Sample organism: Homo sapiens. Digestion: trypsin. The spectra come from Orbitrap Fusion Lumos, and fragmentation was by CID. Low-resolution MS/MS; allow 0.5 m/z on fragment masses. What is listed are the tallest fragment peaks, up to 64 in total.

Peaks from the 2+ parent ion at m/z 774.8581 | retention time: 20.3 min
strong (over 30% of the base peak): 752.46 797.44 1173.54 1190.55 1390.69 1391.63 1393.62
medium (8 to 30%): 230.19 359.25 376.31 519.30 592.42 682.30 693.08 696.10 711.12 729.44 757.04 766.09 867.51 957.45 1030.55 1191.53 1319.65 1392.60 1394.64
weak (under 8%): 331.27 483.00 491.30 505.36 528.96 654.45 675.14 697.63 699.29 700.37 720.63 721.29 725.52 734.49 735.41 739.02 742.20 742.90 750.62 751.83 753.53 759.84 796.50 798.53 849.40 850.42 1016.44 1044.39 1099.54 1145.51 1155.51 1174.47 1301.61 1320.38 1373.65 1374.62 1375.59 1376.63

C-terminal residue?
Lysine (K)

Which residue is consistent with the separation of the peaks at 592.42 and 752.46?
For a gap of 160.04, the match is cysteine (C) with carbamidomethylation, with residue mass 160.03.

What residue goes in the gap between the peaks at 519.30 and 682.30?
Observed 163.00, residue mass 163.06, matched to tyrosine (Y).

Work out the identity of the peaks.
- a1, 331.27
- b1, 359.25
- y1, 376.31
- a2, 491.30
- y2, 505.36
- b2, 519.30
- y3, 592.42
- a3, 654.45
- b3, 682.30
- y4-H2O, 734.49
- y4-NH3, 735.41
- y4, 752.46
- y4 M+1, 753.53
- precursor-H2O^2+, 766.09
- b4, 797.44
- b4 M+1, 798.53
- y5-H2O, 849.40
- y5, 867.51
- b5, 957.45
- a6, 1016.44
- y6, 1030.55
- b6, 1044.39
- a7, 1145.51
- b7-H2O, 1155.51
- b7, 1173.54
- b7 M+1, 1174.47
- y7, 1190.55
- y7 M+1, 1191.53

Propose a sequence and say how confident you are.
1. [+229.1629]-EC[+57.0215]YDC[+57.0215]SEK[+229.1629]: confident

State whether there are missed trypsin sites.
There are none.

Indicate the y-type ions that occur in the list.
y1, y2, y3, y4, y5, y6 and y7.